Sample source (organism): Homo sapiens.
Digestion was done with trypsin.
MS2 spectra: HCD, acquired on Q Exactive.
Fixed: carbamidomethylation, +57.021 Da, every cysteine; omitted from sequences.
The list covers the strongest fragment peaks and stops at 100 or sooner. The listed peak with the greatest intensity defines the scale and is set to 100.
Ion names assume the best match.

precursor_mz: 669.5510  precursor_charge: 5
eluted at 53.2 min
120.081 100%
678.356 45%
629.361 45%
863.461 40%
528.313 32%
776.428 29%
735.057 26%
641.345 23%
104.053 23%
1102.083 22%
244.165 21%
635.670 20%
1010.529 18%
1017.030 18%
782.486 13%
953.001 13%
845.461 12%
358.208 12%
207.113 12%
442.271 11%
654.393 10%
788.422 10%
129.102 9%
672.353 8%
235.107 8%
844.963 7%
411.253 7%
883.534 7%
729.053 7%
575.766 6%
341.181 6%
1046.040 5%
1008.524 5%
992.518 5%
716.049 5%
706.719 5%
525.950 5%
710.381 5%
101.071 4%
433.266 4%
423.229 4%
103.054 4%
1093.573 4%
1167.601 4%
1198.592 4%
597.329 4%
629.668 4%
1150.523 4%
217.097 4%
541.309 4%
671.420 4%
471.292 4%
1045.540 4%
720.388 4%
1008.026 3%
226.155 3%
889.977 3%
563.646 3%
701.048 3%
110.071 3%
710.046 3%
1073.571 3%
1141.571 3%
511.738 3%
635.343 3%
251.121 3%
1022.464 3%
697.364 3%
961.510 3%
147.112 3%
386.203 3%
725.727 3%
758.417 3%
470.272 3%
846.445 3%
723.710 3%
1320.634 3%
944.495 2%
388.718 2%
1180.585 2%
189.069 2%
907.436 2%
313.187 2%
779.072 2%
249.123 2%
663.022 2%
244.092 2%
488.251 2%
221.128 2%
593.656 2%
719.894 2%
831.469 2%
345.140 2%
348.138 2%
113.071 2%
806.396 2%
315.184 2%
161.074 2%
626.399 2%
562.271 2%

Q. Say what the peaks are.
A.
147.112 → y1 +K
244.165 → y2 +P
358.208 → y3 +N
471.292 → y4 +L
528.313 → y5 +G
629.361 → y6 +T
315.184 → y6^2
776.428 → y7 +F
388.718 → y7^2
863.461 → y8 +S
1010.529 → y9 +F
1141.571 → y10 +M
1198.592 → y11 +G
470.272 → b4
541.309 → b5 +A
654.393 → b6 +L
782.486 → b7 +K
883.534 → b8 +T
442.271 → b8^2
719.894 → b13^2
788.422 → b14^2 +H
525.950 → b14^3
844.963 → b15^2 +I
563.646 → b15^3
597.329 → b16^3 +T
953.001 → b17^2 +D
635.670 → b17^3
1017.030 → b18^2 +Q
678.356 → b18^3
1073.571 → b19^2 +I
716.049 → b19^3
1102.083 → b20^2 +G
735.057 → b20^3
1167.601 → b21^2 +M
129.102 → y1-H2O
226.155 → y2-H2O
341.181 → y3-NH3
758.417 → y7-H2O
423.229 → y8-H2O^2
992.518 → y9-H2O
1180.585 → y11-H2O
433.266 → b8-H2O^2
944.495 → b17-NH3^2
1008.026 → b18-H2O^2
1008.524 → b18-NH3^2
1093.573 → b20-NH3^2
626.399 → a6
161.074 → int(GM-CO)
189.069 → int(GM)
207.113 → int(FS-CO)
217.097 → int(FS-H2O)
221.128 → int(FT-CO)
235.107 → int(FS)
244.092 → int(DQ)
249.123 → int(FT)
345.140 → int(TDQ)
386.203 → int(TGLN)
101.071 → Q immonium
104.053 → M immonium
110.071 → H immonium
120.081 → F immonium
845.461 → b15^2+i

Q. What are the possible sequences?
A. ARLEALKTPGTWNHITDQIGMFSFTGLNPK (firm)

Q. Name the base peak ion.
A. Ion F immonium is the peak at m/z 120.081: the immonium ion of phenylalanine.

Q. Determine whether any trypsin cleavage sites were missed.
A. The chain stayed uncut after R2 and K7, which makes 2.

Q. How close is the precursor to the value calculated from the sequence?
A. The m/z should be 669.5509 in theory, so the error is +0.1 ppm.